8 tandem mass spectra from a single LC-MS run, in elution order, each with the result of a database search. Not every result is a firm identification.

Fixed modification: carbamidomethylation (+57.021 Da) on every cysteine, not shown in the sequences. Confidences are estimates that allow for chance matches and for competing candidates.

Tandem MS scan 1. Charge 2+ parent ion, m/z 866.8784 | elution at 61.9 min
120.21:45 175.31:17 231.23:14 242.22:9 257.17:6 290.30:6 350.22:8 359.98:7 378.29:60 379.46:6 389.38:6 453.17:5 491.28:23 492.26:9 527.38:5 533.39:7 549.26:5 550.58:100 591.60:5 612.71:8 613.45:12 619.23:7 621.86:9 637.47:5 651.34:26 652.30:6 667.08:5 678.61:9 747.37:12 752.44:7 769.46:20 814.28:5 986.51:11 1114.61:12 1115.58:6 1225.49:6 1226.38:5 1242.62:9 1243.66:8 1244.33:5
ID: DDFLQQN[+0.9840]GYTPYDR (0.40); another sequence or form (0.60)
Measured neutral mass: 1731.742 Da
Assignments:
120.21 45 immonium F
175.31 17 y(1)
231.23 14 b(2)
242.22 9 n/a
257.17 6 n/a
290.30 6 y(2)
350.22 8 a(3)
359.98 7 n/a
378.29 60 b(3)
379.46 6 b(3) 13C
389.38 6 n/a
453.17 5 y(3)
491.28 23 b(4)
492.26 9 b(4) 13C
527.38 5 n/a
533.39 7 y(4)-NH3
549.26 5 n/a
550.58 100 y(4)
591.60 5 n/a
612.71 8 n/a
613.45 12 n/a
619.23 7 b(5)
621.86 9 y(10)++
637.47 5 n/a
651.34 26 y(5)
652.30 6 y(5) 13C
667.08 5 n/a
678.61 9 y(11)++
747.37 12 b(6)
752.44 7 n/a
769.46 20 n/a
814.28 5 y(6)
986.51 11 y(8)
1114.61 12 y(9)
1115.58 6 y(9) 13C
1225.49 6 y(10)-NH3
1226.38 5 y(10)-NH3 13C
1242.62 9 y(10)
1243.66 8 y(10) 13C
1244.33 5 n/a

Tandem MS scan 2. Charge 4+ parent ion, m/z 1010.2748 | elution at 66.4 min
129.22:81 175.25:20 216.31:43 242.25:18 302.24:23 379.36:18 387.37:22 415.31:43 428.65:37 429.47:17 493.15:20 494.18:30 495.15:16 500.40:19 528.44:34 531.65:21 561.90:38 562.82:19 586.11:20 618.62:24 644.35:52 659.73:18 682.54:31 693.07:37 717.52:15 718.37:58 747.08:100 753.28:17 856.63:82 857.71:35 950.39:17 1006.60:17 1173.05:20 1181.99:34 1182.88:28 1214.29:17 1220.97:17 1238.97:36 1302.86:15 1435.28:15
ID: KLHDEEIQELQAQIQ[+0.9840]EQHVQIDVDVSKPDLTAALR (0.20); KLHDEEIQELQAQIQEQ[+0.9840]HVQIDVDVSKPDLTAALR (0.20); KLHDEEIQELQAQIQEQHVQ[+0.9840]IDVDVSKPDLTAALR (0.15); KLHDEEIQELQ[+0.9840]AQIQEQHVQIDVDVSKPDLTAALR (0.10); another sequence or form (0.35)
Same sequence; the site is what is uncertain.
Measured neutral mass: 4037.070 Da
Assignments (top candidate):
129.22 81 n/a
175.25 20 y(1)
216.31 43 n/a
242.25 18 b(2)
302.24 23 n/a
379.36 18 b(3)
387.37 22 n/a
415.31 43 n/a
428.65 37 n/a
429.47 17 n/a
493.15 20 y(9)++
494.18 30 b(4)
495.15 16 n/a
500.40 19 n/a
528.44 34 n/a
531.65 21 y(5)
561.90 38 b(9)++
562.82 19 n/a
586.11 20 y(11)++
618.62 24 b(10)++
644.35 52 y(6)
659.73 18 n/a
682.54 31 b(11)++
693.07 37 y(13)++
717.52 15 n/a
718.37 58 n/a
747.08 100 n/a
753.28 17 n/a
856.63 82 y(8)
857.71 35 y(8) 13C
950.39 17 n/a
1006.60 17 n/a
1173.05 20 n/a
1181.99 34 y(21)++
1182.88 28 n/a
1214.29 17 n/a
1220.97 17 y(32)+++
1238.97 36 y(22)++
1302.86 15 y(23)++
1435.28 15 n/a

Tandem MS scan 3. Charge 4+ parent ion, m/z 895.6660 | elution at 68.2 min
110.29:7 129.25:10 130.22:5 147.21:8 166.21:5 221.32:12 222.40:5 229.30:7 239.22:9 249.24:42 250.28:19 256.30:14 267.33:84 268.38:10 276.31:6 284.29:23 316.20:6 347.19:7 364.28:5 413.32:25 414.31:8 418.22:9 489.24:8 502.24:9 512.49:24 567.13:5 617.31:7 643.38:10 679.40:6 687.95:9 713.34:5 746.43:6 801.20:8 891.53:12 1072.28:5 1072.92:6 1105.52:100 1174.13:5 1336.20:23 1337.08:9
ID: EHPWEVMPDLYFYRDPEEIEKEEQAAAEK with an M+1 precursor (0.70); EHPWEVMPDLYFYR[+0.9840]DPEEIEKEEQAAAEK (0.05); another sequence or form (0.25)
The extra dalton could be deamidation or an isotope peak.
Measured neutral mass: 3578.635 Da (M+1 peak)
Assignments (top candidate):
110.29 7 n/a
129.25 10 n/a
130.22 5 n/a
147.21 8 y(1)
166.21 5 n/a
221.32 12 n/a
222.40 5 n/a
229.30 7 n/a
239.22 9 a(2)
249.24 42 b(2)-H2O
250.28 19 n/a
256.30 14 n/a
267.33 84 n/a
268.38 10 n/a
276.31 6 n/a
284.29 23 n/a
316.20 6 n/a
347.19 7 y(3)
364.28 5 b(3)
413.32 25 n/a
414.31 8 n/a
418.22 9 y(4)
489.24 8 y(5)
502.24 9 y(9)++
512.49 24 n/a
567.13 5 n/a
617.31 7 y(6)
643.38 10 n/a
679.40 6 b(5)
687.95 9 y(12)++
713.34 5 n/a
746.43 6 y(7)
801.20 8 y(14)++
891.53 12 n/a
1072.28 5 n/a
1072.92 6 n/a
1105.52 100 n/a
1174.13 5 n/a
1336.20 23 n/a
1337.08 9 n/a

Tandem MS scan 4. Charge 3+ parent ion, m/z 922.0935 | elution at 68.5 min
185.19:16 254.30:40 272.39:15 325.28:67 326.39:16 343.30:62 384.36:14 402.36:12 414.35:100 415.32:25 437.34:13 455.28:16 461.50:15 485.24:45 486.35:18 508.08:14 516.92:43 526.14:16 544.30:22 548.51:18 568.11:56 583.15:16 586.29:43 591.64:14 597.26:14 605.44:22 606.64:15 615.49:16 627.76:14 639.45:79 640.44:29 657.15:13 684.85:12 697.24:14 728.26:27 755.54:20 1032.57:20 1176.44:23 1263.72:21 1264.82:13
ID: unidentified
Measured neutral mass: 2763.259 Da

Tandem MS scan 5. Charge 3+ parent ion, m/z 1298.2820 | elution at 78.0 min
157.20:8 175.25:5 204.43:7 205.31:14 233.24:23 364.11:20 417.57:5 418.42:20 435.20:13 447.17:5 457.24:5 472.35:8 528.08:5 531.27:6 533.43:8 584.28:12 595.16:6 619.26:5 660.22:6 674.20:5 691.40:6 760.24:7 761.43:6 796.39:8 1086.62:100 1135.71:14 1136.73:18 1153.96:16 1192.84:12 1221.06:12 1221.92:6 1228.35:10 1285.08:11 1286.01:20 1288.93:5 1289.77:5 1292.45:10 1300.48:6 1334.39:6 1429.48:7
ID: TMMACGGSIQTSVNALVPDVLGHCQVFEETQ[+0.9840]IGGER (0.65); TMMACGGSIQTSVNALVPDVLGHCQ[+0.9840]VFEETQIGGER (0.15); TMMACGGSIQTSVNALVPDVLGHCQVFEETQIGGER with an M+1 precursor (0.10); another sequence or form (0.10)
Source protein: T-complex protein 1 subunit eta (Cct7, P80313) | Measured neutral mass: 3891.824 Da
Assignments (top candidate):
157.20 8 y(1)-H2O
175.25 5 y(1)
204.43 7 n/a
205.31 14 a(2)
233.24 23 b(2)
364.11 20 b(3)
417.57 5 n/a
418.42 20 y(4)
435.20 13 b(4)
447.17 5 n/a
457.24 5 n/a
472.35 8 n/a
528.08 5 n/a
531.27 6 y(5)
533.43 8 n/a
584.28 12 n/a
595.16 6 b(5)
619.26 5 n/a
660.22 6 y(6)
674.20 5 n/a
691.40 6 b(7)-H2O
760.24 7 n/a
761.43 6 n/a
796.39 8 b(8)
1086.62 100 y(19)++
1135.71 14 n/a
1136.73 18 n/a
1153.96 16 y(32)+++
1192.84 12 y(21)++
1221.06 12 y(34)+++
1221.92 6 n/a
1228.35 10 y(22)++
1285.08 11 y(23)++
1286.01 20 n/a
1288.93 5 n/a
1289.77 5 n/a
1292.45 10 precursor-H2O+++
1300.48 6 n/a
1334.39 6 n/a
1429.48 7 n/a

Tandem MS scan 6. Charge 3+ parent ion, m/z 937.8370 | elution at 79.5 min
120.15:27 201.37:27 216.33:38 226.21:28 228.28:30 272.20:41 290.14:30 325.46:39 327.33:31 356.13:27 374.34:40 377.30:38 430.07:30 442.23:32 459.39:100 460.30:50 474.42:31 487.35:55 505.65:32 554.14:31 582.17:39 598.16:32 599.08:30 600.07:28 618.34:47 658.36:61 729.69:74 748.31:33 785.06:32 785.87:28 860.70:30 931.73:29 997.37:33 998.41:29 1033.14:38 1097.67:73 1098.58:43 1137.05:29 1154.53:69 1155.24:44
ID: MSASQLEALCPQVINAALALAAKPQSK with an M+1 precursor (0.35); MSASQLEALCPQVIN[+0.9840]AALALAAKPQSK (0.15); MSASQLEALCPQ[+0.9840]VINAALALAAKPQSK (0.10); another sequence or form (0.40)
Measured neutral mass: 2810.489 Da (M+1 peak)
Assignments (top candidate):
120.15 27 n/a
201.37 27 b(2)-H2O
216.33 38 n/a
226.21 28 n/a
228.28 30 n/a
272.20 41 b(3)-H2O
290.14 30 b(3)
325.46 39 n/a
327.33 31 n/a
356.13 27 n/a
374.34 40 n/a
377.30 38 b(4)
430.07 30 n/a
442.23 32 n/a
459.39 100 y(4)
460.30 50 n/a
474.42 31 n/a
487.35 55 b(5)-H2O
505.65 32 n/a
554.14 31 n/a
582.17 39 n/a
598.16 32 n/a
599.08 30 n/a
600.07 28 n/a
618.34 47 b(6)
658.36 61 y(6)
729.69 74 y(7)
748.31 33 y(15)++
785.06 32 n/a
785.87 28 n/a
860.70 30 y(17)++
931.73 29 n/a
997.37 33 y(19)++
998.41 29 n/a
1033.14 38 n/a
1097.67 73 n/a
1098.58 43 n/a
1137.05 29 n/a
1154.53 69 n/a
1155.24 44 n/a

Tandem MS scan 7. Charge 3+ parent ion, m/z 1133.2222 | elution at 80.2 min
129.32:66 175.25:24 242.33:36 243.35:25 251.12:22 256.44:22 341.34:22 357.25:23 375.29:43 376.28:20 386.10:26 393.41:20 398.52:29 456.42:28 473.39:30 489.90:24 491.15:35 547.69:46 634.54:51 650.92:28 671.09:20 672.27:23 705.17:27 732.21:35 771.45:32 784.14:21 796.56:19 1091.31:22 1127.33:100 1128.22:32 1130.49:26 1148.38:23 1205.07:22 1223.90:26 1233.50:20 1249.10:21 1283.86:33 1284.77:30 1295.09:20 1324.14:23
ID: IKVDEFVTGNLSFDQIN[+0.9840]QAFDLMHSGDSIR (0.35); IKVDEFVTGNLSFDQINQ[+0.9840]AFDLMHSGDSIR (0.25); IKVDEFVTGNLSFDQ[+0.9840]INQAFDLMHSGDSIR (0.15); IKVDEFVTGN[+0.9840]LSFDQINQAFDLMHSGDSIR (0.10); another sequence or form (0.15)
Same sequence; the site is what is uncertain.
Source protein: Alcohol dehydrogenase class-3 (Adh5, P28474) | Measured neutral mass: 3396.645 Da
Assignments (top candidate):
129.32 66 n/a
175.25 24 y(1)
242.33 36 b(2)
243.35 25 n/a
251.12 22 n/a
256.44 22 n/a
341.34 22 b(3)
357.25 23 y(3)-H2O
375.29 43 y(3)
376.28 20 n/a
386.10 26 n/a
393.41 20 n/a
398.52 29 n/a
456.42 28 b(4)
473.39 30 y(4)-NH3
489.90 24 n/a
491.15 35 n/a
547.69 46 y(5)
634.54 51 y(6)
650.92 28 n/a
671.09 20 n/a
672.27 23 n/a
705.17 27 n/a
732.21 35 b(6)
771.45 32 y(7)
784.14 21 n/a
796.56 19 y(14)++
1091.31 22 n/a
1127.33 100 precursor-H2O+++
1128.22 32 n/a
1130.49 26 y(10)
1148.38 23 y(20)++
1205.07 22 y(21)++
1223.90 26 n/a
1233.50 20 y(22)++
1249.10 21 b(22)++
1283.86 33 y(23)++
1284.77 30 n/a
1295.09 20 n/a
1324.14 23 n/a

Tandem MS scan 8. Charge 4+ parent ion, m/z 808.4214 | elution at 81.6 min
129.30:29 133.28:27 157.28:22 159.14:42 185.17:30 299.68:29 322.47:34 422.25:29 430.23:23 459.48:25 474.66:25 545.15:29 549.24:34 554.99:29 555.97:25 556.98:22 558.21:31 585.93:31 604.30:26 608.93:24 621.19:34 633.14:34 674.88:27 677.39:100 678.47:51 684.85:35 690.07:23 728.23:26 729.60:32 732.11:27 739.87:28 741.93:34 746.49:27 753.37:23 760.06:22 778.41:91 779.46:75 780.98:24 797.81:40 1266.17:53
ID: LAAAYNLLQ[+0.9840]HGITNLCVIGGDGSLTGANIFR (0.20); LAAAYNLLQHGITN[+0.9840]LCVIGGDGSLTGANIFR (0.20); LAAAYN[+0.9840]LLQHGITNLCVIGGDGSLTGANIFR (0.10); LAAAYNLLQHGITNLCVIGGDGSLTGAN[+0.9840]IFR (0.10); another sequence or form (0.40)
Same sequence; the site is what is uncertain.
Measured neutral mass: 3229.656 Da
Assignments (top candidate):
129.30 29 n/a
133.28 27 n/a
157.28 22 n/a
159.14 42 n/a
185.17 30 b(2)
299.68 29 n/a
322.47 34 n/a
422.25 29 n/a
430.23 23 n/a
459.48 25 n/a
474.66 25 n/a
545.15 29 n/a
549.24 34 y(4)
554.99 29 n/a
555.97 25 n/a
556.98 22 n/a
558.21 31 n/a
585.93 31 n/a
604.30 26 b(6)
608.93 24 n/a
621.19 34 n/a
633.14 34 n/a
674.88 27 n/a
677.39 100 y(6)
678.47 51 y(6) 13C
684.85 35 b(13)++
690.07 23 n/a
728.23 26 n/a
729.60 32 n/a
732.11 27 n/a
739.87 28 n/a
741.93 34 n/a
746.49 27 n/a
753.37 23 n/a
760.06 22 n/a
778.41 91 y(7)
779.46 75 n/a
780.98 24 n/a
797.81 40 b(15)++
1266.17 53 n/a

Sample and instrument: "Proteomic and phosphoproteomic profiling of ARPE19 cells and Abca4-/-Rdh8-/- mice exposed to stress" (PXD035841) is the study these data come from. Species listed for the study: Homo sapiens and Mus musculus. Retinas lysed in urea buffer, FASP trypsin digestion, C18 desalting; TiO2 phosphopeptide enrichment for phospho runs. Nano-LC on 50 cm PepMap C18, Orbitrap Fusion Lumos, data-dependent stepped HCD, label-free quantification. The proteins were cleaved with trypsin. Measured on Orbitrap Fusion Lumos (HCD). Fragments were measured at unit resolution, so match them within 0.5 m/z.